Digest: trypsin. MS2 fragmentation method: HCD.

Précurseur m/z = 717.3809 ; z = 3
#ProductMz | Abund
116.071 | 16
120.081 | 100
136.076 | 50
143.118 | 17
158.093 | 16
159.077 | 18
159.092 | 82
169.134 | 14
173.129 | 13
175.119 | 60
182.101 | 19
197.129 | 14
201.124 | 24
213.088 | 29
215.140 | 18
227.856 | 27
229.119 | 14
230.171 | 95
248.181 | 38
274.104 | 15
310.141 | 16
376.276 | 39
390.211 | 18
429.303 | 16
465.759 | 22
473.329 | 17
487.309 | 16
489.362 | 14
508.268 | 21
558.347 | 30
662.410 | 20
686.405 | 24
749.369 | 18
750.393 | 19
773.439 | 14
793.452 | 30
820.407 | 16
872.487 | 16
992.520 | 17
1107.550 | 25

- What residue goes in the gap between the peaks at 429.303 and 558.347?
  The two peaks differ by 129.044; this matches glutamate (E), residue mass 129.043.

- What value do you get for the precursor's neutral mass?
  2149.121 Da = 3 × (m/z − 1.00728).

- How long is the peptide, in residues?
  Length: 16 residues.

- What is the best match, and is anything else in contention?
  * AK[+229.1629]EVTGDIDELLEWFR, probability 0.99

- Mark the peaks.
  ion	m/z
y1+	175.119
y3+	508.268
y5+	750.393
y7+	992.520
y8+	1107.550
b2+	429.303
b3+	558.347
b7++	465.759
y1-NH3+	158.093
internal-TGD	274.104
imm(F)	120.081
imm(W)	159.092
whole tag	230.171

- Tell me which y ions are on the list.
  y1, y3, y5, y7 and y8.